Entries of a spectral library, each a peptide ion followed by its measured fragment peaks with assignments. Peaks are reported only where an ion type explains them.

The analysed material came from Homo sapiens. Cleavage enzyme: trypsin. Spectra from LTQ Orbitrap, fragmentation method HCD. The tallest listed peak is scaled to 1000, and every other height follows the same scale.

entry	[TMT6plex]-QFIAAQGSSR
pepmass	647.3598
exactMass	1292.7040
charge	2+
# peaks
112.087 180 [imm(R-NH3)]
115.087 131 [internal AA-CO]
120.081 50 [imm(F)]
143.082 52 [internal AA]
158.092 311 [y1-NH3]
175.119 569 [y1]
186.087 61 [internal QG]
200.103 138 [internal AQ]
230.170 1000 [cleaved tag]
233.165 67 [internal FI-CO]
245.125 217 [y2-NH3]
261.160 79 [internal FI]
262.151 94 [y2]
271.140 66 [internal AAQ]
328.161 43 [internal AAQG]
330.234 470 [a1]
332.157 78 [y3-NH3]
332.197 110 [internal FIA]
349.180 44 [y3]
358.229 854 [b1]
389.178 130 [y4-NH3]
406.205 135 [y4]
477.303 201 [a2]
505.298 767 [b2]
517.237 107 [y5-NH3]
534.263 85 [y5]
588.270 54 [y6-NH3]
590.387 136 [a3]
605.299 169 [y6]
618.382 556 [b3]
638.355 93 [parent-H2O++]
638.849 116 [parent-NH3++]
659.308 55 [y7-NH3]
661.423 42 [a4]
676.338 388 [y7]
689.419 692 [b4]
760.456 366 [b5]
789.422 308 [y8]
888.515 110 [b6]
936.490 562 [y9]
945.537 76 [b7]
Reliability: 99%

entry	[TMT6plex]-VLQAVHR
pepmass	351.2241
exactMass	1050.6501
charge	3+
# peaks
110.071 438 [imm(H)]
112.087 44 [imm(R-NH3)]
156.593 119 [y2++]
157.109 38 [y1-H2O]
158.093 60 [y1-NH3]
175.119 598 [y1]
206.127 56 [y3++]
230.170 495 [cleaved tag]
237.135 87 [internal VH]
294.167 51 [y2-H2O]
295.151 160 [y2-NH3]
301.244 464 [a1]
308.173 20 [internal AVH]
312.178 312 [y2]
329.239 1000 [b1]
394.218 31 [y3-NH3]
411.247 212 [y3]
414.328 69 [a2]
442.323 485 [b2]
465.258 34 [y4-NH3]
482.283 224 [y4]
542.387 56 [a3]
570.382 227 [b3]
593.315 117 [y5-NH3]
610.344 19 [y5]
624.390 24 [b4-NH3]
641.418 41 [b4]
Reliability: 99%

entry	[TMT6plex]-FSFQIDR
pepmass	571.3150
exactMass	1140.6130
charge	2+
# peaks
112.087 86 [imm(R-NH3)]
120.081 297 [imm(F)]
158.093 122 [y1-NH3]
175.119 733 [y1]
230.171 1000 [cleaved tag]
273.120 95 [y2-NH3]
290.146 45 [y2]
349.245 76 [a1]
363.167 58 [internal SFQ]
377.239 138 [b1]
464.271 220 [b2]
583.344 92 [a3]
611.340 194 [b3]
678.361 40 [y5]
711.403 90 [a4]
739.398 194 [b4]
765.391 114 [y6]
852.484 31 [b5]
Reliability: 99%

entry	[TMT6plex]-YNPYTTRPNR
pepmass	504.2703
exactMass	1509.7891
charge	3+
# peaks
112.087 134 [imm(R-NH3)]
136.076 283 [imm(Y)]
158.093 41 [y1-NH3]
175.119 288 [y1]
212.103 58 [internal NP]
230.170 420 [cleaved tag]
233.129 99 [internal PY-CO]
261.124 33 [internal PY]
272.136 45 [y2-NH3]
365.239 65 [a1]
368.204 30 [y3-H2O]
369.188 124 [y3-NH3]
386.215 226 [y3]
393.234 211 [b1]
479.281 99 [a2]
494.255 39 [y8-NH3++]
498.597 30 [parent-NH3+++]
507.277 1000 [b2]
525.290 47 [y4-NH3]
551.277 36 [y9-NH3++]
559.789 81 [y9++]
604.332 27 [b3]
626.338 139 [y5-NH3]
727.385 262 [y6-NH3]
739.398 32 [a4]
767.394 42 [b4]
890.448 90 [y7-NH3]
987.502 116 [y8-NH3]
1004.526 33 [y8]
Reliability: 99%